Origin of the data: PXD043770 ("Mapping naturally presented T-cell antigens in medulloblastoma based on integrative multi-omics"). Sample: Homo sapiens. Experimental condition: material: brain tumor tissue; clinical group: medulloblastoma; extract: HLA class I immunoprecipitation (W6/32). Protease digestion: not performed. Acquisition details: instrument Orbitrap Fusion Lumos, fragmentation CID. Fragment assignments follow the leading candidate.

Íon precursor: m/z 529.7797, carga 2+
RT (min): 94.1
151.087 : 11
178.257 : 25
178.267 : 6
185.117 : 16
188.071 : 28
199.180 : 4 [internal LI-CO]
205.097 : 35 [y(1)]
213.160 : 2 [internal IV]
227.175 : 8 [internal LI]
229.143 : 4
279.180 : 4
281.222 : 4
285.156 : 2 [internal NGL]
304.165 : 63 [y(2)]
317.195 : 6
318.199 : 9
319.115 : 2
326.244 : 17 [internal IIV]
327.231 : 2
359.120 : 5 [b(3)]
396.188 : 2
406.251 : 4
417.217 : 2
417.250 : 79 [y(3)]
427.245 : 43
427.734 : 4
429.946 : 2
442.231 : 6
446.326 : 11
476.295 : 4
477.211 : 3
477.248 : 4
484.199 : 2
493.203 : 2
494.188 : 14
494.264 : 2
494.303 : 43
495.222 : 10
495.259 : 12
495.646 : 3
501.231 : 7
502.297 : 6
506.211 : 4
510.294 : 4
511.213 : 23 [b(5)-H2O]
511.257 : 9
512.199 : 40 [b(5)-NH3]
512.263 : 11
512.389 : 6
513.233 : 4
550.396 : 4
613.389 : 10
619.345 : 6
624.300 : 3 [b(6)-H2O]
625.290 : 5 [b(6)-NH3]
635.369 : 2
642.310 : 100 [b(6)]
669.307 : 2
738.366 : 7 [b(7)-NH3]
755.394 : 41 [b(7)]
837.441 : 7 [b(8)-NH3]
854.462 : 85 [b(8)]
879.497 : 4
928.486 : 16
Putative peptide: DENGLIIVW (99%)
Elemental formula: C49H75N11O15
Theoretical neutral mass: 1057.5444 Da
Error: +0.4 ppm
Share of listed intensity explained: 58%
Bond coverage: 4 of 8
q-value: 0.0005
Protein: WD repeat-containing protein 35 (WDR35, Q9P2L0)
Neutral mass: 1057.545 Da
Residues the ladder does not order: D1-N3, G4-I6